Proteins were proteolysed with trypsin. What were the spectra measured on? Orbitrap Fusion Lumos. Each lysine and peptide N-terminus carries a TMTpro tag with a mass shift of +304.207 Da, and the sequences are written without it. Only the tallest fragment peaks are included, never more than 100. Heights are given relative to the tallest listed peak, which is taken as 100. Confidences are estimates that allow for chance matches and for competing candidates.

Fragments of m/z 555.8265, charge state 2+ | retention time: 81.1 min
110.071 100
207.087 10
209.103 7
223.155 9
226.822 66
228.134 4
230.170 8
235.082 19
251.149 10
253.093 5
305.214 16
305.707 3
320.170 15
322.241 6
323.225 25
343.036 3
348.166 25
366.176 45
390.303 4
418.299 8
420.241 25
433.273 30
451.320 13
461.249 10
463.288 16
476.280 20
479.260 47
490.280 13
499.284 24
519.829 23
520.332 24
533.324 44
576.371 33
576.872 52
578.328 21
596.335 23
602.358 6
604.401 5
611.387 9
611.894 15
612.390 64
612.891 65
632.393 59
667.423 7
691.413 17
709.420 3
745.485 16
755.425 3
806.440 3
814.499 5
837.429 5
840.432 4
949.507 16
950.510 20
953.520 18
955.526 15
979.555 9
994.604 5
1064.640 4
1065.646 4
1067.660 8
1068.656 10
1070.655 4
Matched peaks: nothing assigned
Leading candidate: no confident match